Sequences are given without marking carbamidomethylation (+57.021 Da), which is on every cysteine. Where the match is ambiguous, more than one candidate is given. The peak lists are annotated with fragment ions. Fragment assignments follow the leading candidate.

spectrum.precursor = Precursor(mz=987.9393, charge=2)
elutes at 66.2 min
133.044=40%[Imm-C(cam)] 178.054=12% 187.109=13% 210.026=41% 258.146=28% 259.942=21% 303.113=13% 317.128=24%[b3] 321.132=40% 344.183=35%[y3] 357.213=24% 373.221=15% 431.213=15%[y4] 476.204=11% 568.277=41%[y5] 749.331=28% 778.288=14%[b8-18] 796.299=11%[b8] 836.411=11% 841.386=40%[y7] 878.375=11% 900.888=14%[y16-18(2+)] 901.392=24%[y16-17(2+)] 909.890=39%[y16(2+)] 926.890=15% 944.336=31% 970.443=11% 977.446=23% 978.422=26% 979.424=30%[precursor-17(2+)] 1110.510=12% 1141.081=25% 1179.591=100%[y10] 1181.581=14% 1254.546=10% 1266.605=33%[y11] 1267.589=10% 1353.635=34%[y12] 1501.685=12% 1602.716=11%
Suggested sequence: GVCGTM[+15.9949]SSPLQCIHSPDL
Confidence in the match: 99%
Alternative assignments: none close
Modified residues: oxidation on M6; Chemical formula: C80H131N23O29S3; Error: -0.2 ppm; Matched intensity: 51%; Cleavages seen: 9 of 17

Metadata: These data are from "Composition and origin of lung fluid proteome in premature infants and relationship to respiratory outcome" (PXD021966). Sampled organism(s): Homo sapiens. Global proteomics of tracheal aspirate and plasma from intubated extremely premature infants with lung injury, to find the composition and origin of lung fluid proteins and candidate biomarkers of later respiratory outcome. This deposit contains tracheal aspirate and plasma runs from different infants. Conditions of this sample: material: tracheal aspirate; clinical group: intubated premature infant with lung injury. The digest was prepared with trypsin. Spectra from Q Exactive, fragmentation method HCD.